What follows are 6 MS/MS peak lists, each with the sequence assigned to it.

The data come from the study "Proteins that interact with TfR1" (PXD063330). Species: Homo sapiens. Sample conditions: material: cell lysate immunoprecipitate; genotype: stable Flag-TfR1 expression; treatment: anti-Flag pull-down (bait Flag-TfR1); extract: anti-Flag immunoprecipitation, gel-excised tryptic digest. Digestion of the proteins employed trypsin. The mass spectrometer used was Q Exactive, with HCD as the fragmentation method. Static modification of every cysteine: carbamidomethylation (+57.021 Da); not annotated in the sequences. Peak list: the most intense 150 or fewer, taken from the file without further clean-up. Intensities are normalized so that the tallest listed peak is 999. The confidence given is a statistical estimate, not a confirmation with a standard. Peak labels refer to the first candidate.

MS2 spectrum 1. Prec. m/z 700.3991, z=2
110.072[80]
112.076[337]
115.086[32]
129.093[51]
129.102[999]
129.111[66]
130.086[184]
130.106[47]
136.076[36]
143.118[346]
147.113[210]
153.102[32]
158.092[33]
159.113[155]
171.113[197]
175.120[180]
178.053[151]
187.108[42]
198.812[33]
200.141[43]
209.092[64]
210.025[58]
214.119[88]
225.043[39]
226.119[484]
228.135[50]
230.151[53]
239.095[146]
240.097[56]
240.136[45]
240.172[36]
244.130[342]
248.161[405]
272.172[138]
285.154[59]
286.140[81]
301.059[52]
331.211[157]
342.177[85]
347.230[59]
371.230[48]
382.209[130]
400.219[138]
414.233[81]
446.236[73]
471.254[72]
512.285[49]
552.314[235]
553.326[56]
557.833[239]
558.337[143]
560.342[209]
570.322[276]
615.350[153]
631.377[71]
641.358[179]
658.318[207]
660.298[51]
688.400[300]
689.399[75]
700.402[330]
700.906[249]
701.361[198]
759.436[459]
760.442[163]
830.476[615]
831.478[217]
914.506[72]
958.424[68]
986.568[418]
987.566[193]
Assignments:
- y1 +K, 147.113
- y6, 688.400
- y7 +A, 759.436
- b2 +KA, 200.141
- b4 +EA, 400.219
- b6 +QI, 641.358
- y1-H2O, 129.102
- y1-NH3, 130.086
- y2-H2O, 244.130
- y4-H2O, 471.254
- b4-H2O, 382.209
- precursor 2+, 700.402
- y1-H2O 13C, 130.106
- y6 13C, 689.399
- precursor 2+ 13C, 700.906
- y7 13C, 760.442
First choice: KAEAQIAAKNLDK (prob. 90%)
Mods: none; Chemical formula: C60H106N18O20; Precursor mass error: +0.4 ppm; Protein: Aspartate aminotransferase, mitochondrial (GOT2, P00505)

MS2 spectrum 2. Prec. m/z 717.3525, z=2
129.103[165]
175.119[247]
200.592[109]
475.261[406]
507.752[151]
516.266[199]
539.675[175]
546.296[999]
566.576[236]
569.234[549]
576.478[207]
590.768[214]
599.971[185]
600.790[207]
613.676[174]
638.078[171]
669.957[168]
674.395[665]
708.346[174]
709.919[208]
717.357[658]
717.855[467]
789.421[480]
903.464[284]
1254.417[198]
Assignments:
- y1 +R, 175.119
- y5, 475.261
- y6 +A, 546.296
- y7 +K, 674.395
- y8 +D, 789.421
- y9 +N, 903.464
- y10 2+ +Q, 516.266
- y10-NH3 2+, 507.752
- precursor-H2O 2+, 708.346
- precursor 2+, 717.357
- precursor 2+ 13C, 717.855
First choice: LSSDQNDKAASAAR (prob. 99%)
Mods: none; Chemical formula: C56H96N20O24; Precursor mass error: -0.1 ppm; Protein: Lamin-B2 (LMNB2, Q03252)

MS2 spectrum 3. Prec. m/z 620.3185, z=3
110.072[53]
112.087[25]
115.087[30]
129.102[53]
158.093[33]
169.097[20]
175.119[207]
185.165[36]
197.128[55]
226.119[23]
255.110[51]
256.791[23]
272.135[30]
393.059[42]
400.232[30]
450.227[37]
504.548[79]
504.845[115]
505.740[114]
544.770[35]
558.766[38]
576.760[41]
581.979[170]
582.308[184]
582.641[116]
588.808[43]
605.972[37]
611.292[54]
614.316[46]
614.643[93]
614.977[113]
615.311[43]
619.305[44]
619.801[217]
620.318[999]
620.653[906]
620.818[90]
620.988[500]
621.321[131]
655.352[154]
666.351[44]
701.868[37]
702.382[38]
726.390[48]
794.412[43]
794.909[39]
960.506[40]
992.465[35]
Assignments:
- y1 +R, 175.119
- y4 +PAG, 400.232
- y7 +PGT, 655.352
- y8 +A, 726.390
- y10 +PH, 960.506
- y14 2+, 666.351
- y15 2+ +A, 701.868
- y17 2+ +GQ, 794.412
- y18 3+ +R, 581.979
- b2 +DR, 272.135
- b9 2+, 450.227
- y1-NH3, 158.093
- b2-NH3, 255.110
- b11-NH3 2+, 558.766
- precursor-H2O 3+, 614.316
- precursor-NH3 3+, 614.643
- precursor 3+, 620.318
- internal AP, 169.097
- internal APG, 226.119
- immonium H, 110.072
- immonium R-NH3, 112.087
- y18 3+ 13C, 582.308
- y18 3+ 13C2, 582.641
- precursor-NH3 3+ 13C, 614.977
- precursor-NH3 3+ 13C2, 615.311
- precursor 3+ 13C, 620.653
- precursor 3+ 13C2, 620.988
- precursor 3+ 13C3, 621.321
- y17 2+ 13C, 794.909
First choice: DRGQAGASRPHAPGTPAGR (prob. 90%)
Mods: none; Chemical formula: C75H123N31O25; Precursor mass error: +1.6 ppm; Protein: Isoform 2 of ATP-dependent RNA helicase DDX54 (DDX54, Q8TDD1-2)

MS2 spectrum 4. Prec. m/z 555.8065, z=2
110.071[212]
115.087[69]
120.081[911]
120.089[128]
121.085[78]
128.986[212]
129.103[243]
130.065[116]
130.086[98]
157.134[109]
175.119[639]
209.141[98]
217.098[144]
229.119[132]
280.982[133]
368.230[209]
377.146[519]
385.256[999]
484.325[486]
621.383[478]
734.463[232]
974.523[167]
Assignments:
- y1 +R, 175.119
- y3 +PI, 385.256
- y4 +V, 484.325
- y5 +H, 621.383
- y6 +I, 734.463
- b3 +FND, 377.146
- y3-NH3, 368.230
- internal DI, 229.119
- immonium H, 110.071
- immonium F, 120.081
- immonium F 13C, 121.085
First choice: FNDIHVPIR (prob. 99%)
Mods: none; Chemical formula: C51H79N15O13; Precursor mass error: +0.2 ppm; Protein: Sister chromatid cohesion protein PDS5 homolog B (PDS5B, Q9NTI5)

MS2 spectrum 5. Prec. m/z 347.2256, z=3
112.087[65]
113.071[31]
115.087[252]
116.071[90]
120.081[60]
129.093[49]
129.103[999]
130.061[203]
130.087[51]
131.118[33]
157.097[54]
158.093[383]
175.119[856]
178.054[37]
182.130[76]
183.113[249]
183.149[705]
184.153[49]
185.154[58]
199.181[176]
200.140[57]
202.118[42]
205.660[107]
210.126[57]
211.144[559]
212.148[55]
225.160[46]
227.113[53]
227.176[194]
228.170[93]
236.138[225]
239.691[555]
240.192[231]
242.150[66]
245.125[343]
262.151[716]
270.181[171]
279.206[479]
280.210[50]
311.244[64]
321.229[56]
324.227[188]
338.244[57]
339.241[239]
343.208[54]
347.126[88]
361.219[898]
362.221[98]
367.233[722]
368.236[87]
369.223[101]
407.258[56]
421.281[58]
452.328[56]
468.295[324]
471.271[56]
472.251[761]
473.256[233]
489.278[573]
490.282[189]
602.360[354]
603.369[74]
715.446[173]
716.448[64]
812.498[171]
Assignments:
- y1 +R, 175.119
- y2 +S, 262.151
- y3 +V, 361.219
- y4 +Q, 489.278
- y5 +L, 602.360
- y6 +L, 715.446
- y7 +P, 812.498
- b2 +VK, 228.170
- y1-NH3, 158.093
- y2-NH3, 245.125
- y3-H2O, 343.208
- y4-H2O, 471.271
- y4-NH3, 472.251
- y4-H2O 2+, 236.138
- b2-NH3, 211.144
- b4-NH3, 421.281
- internal LL-CO, 199.181
- internal LL, 227.176
- internal LQ, 242.150
- internal PLL, 324.227
- internal KPL, 339.241
- immonium R-NH3, 112.087
- b2-NH3 13C, 212.148
- y3 13C, 362.221
- y4-NH3 13C, 473.256
- y4 13C, 490.282
- y5 13C, 603.369
- y6 13C, 716.448
First choice: VKPLLQVSR (prob. 99%)
Mods: none; Chemical formula: C47H86N14O12; Precursor mass error: +0.0 ppm; Protein: Myosin-9 (MYH9, P35579)

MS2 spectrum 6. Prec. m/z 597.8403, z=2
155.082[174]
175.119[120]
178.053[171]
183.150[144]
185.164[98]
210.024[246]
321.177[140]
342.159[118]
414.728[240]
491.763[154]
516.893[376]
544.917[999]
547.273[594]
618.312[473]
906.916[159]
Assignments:
- y3 +SSK, 321.177
- y5 +PE, 547.273
- y6 +A, 618.312
- y8 2+ +PI, 414.728
- y10 2+ +PG, 491.763
- a2, 185.164
- internal PG, 155.082
First choice: VLPGPIAPESSK (prob. 90%)
Mods: none; Chemical formula: C54H91N13O17; Precursor mass error: +0.4 ppm; Protein: Chromodomain-helicase-DNA-binding protein 8 (CHD8, Q9HCK8)